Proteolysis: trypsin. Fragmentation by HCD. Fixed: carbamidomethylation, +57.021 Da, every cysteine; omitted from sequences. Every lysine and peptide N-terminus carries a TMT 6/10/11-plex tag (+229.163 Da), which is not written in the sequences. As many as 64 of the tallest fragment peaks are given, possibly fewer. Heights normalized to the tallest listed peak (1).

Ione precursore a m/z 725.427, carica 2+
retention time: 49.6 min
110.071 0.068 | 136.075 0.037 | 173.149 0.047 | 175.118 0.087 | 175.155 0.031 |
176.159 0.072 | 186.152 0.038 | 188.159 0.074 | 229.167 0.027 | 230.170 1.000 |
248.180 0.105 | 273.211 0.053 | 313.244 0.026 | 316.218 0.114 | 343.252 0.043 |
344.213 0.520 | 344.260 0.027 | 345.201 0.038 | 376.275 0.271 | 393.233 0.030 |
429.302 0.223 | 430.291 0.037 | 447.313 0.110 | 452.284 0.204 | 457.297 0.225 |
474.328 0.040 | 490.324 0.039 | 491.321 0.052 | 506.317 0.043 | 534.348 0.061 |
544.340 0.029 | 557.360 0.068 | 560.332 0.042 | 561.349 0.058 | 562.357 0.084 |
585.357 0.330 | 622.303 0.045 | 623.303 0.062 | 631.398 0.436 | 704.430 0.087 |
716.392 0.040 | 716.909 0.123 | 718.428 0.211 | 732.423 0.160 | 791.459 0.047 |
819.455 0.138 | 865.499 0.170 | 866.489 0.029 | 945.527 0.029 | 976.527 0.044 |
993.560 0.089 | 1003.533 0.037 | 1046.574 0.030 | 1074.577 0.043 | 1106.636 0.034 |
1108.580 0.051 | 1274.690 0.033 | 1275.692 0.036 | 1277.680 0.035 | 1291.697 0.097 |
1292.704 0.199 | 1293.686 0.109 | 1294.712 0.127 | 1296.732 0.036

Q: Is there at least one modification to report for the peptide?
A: No.

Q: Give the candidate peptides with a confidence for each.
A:
#1 NIQFSPSAK (0.99)

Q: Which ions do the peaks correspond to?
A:
ion	m/z
cleaved tag	230.17
b1	344.21
y4	631.40
b3	585.36
y1	376.28
b2	457.30
a2	429.30
y5	718.43
y6	865.50
b4	732.42
b5	819.46
prec-NH3^2	716.91
a1	316.22
y2	447.31
y7	993.56
a4	704.43
a3	557.36
y3	534.35
a5	791.46
y7-NH3	976.53
b8	1074.58
b7	1003.53
y8	1106.64

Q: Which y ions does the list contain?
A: y1, y2, y3, y4, y5, y6, y7 and y8.